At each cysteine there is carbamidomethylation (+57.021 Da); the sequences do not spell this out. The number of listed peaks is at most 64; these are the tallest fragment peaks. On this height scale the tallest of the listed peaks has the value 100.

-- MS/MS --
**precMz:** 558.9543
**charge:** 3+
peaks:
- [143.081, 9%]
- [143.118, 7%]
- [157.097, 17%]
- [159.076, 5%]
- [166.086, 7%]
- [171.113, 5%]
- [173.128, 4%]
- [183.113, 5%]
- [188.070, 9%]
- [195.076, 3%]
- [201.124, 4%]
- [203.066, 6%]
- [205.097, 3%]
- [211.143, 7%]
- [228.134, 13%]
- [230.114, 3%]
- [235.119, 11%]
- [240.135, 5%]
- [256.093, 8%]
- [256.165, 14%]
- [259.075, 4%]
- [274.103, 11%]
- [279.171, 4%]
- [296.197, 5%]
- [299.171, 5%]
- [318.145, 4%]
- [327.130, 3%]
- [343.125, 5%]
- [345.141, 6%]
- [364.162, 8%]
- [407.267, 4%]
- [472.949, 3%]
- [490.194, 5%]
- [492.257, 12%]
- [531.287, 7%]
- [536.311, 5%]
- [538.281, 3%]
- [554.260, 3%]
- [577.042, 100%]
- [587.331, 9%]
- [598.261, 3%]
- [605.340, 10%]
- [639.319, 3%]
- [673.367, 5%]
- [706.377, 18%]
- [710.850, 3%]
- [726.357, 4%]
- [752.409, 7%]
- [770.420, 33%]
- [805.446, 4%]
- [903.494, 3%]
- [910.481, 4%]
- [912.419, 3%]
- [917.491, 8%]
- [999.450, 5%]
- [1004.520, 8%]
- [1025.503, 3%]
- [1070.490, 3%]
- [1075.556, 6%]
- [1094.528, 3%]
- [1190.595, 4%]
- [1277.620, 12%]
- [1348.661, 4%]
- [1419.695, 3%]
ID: VGVAASDASFPHEKLF
Estimated confidence: 0.99
Runners-up: nothing close
PTMs: none
Cleavages seen: 14 of 15
Observed mass: 1673.841 Da
Ions assigned: [(770.420, "y6"), (157.097, "b2"), (256.165, "b3"), (228.134, "internal GVA"), (1277.620, "y11"), (492.257, "internal PHEK"), (274.103, "internal ASD"), (605.340, "internal PHEKL"), (364.162, "internal PHE"), (1004.520, "y8"), (917.491, "y7"), (256.093, "internal ASD-H2O"), (166.086, "y1"), (752.409, "y6-H2O"), (345.141, "internal AASD"), (1075.556, "y9"), (536.311, "y4"), (299.171, "internal GVAA"), (673.367, "y5"), (1190.595, "y10"), (279.171, "y2"), (1348.661, "y12"), (407.267, "y3"), (639.319, "y11²⁺"), (230.114, "internal AAS"), (538.281, "y9²⁺"), (1419.695, "y13")]

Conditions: The sample was sourced from Caenorhabditis elegans. Experimental condition: strain: syp-4::ha(ie29); gfp::cosa-1(meIs8); genotype: HA-tagged SYP-4, GFP-tagged COSA-1; material: meiotic nuclei from germline; time: young adult (48 hours after L1); medium: peptone-enriched nematode growth medium with E. coli OP50; treatment: bait: anti-HA antibody (SYP-4::HA); extract: anti-HA immunoprecipitation, in-gel digestion. Digestion protease: chymotrypsin.